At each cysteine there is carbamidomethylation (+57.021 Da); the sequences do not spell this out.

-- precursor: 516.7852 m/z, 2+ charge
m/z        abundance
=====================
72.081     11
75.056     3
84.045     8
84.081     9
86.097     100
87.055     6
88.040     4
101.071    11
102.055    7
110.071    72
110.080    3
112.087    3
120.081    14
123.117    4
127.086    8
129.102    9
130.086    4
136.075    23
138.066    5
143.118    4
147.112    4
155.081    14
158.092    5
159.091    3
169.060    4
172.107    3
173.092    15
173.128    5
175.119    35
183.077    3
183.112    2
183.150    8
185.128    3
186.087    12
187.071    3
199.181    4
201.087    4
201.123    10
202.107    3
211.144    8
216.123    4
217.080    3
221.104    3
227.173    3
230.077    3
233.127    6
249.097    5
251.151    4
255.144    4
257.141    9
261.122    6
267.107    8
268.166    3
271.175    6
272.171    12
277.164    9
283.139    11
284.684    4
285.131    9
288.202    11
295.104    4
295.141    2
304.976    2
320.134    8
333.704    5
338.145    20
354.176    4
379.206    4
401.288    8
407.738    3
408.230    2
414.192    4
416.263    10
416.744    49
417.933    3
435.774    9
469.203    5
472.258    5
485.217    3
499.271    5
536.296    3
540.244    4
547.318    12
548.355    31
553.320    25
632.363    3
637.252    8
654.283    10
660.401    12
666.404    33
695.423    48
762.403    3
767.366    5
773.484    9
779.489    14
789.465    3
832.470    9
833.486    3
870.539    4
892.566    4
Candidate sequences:
1. AEHFFILR, probability 0.99
PTMs: none; Formula: C50H73N13O11; Theoretical neutral mass: 1031.5553 Da; Precursor error: +0.6 ppm; Backbone bonds with an ion: 6 of 7; Precursor neutral mass: 1031.556 Da
What each peak is:
175.119 → y1 +R
288.202 → y2 +L
401.288 → y3 +I
548.355 → y4 +F
695.423 → y5 +F
416.744 → y6(2+) +H
201.087 → b2 +AE
338.145 → b3 +H
485.217 → b4 +F
158.092 → y1-NH3
271.175 → y2-NH3
408.230 → y6-NH3(2+)
472.258 → y7-H2O(2+)
183.077 → b2-H2O
320.134 → b3-H2O
173.092 → a2
199.181 → internal IL-CO
227.173 → internal IL
249.097 → internal EH-H2O
257.141 → internal HF-CO
267.107 → internal EH
285.131 → internal HF
295.141 → internal FF
84.045 → imm E-H2O
86.097 → imm L/I
102.055 → imm E
110.071 → imm H
112.087 → imm R-NH3
120.081 → imm F

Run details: Proteins were cut into peptides with trypsin. Precursors were fragmented using HCD; instrument: Q Exactive HF-X.